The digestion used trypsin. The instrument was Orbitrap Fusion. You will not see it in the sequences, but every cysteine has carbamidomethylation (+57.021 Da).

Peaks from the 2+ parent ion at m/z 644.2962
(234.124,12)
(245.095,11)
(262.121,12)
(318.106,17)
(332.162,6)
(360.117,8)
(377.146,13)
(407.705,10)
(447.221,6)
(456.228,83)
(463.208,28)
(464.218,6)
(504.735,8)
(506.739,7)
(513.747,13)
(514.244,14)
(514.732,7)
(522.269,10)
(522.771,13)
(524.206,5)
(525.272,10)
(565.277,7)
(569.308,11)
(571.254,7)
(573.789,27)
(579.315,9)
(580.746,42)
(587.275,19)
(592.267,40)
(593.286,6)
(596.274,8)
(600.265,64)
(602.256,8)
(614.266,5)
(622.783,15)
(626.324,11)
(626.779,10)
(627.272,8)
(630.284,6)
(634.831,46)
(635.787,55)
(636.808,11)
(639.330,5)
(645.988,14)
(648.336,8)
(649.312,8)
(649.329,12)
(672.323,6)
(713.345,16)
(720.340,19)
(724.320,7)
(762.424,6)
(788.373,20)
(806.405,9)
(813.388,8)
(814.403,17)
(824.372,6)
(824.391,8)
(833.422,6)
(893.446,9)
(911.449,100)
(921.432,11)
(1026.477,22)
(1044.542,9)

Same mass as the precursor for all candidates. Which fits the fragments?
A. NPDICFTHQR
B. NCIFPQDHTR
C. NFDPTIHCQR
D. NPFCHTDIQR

Which one? C, NFDPTIHCQR.

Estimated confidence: 0.99
Peak labels: 234.124: a2+, 245.095: b2-NH3+, 262.121: b2+, 360.117: b3-NH3+, 377.146: b3+, 407.705: y6++, 447.221: y7-H2O++, 456.228: y7++, 463.208: y3+, 504.735: y8-H2O++, 513.747: y8++, 514.244: y8++ 13C, 587.275: y9++, 600.265: y4+, 635.787: precursor-NH3++, 713.345: y5+, 814.403: y6+, 893.446: y7-H2O+, 911.449: y7+, 1026.477: y8+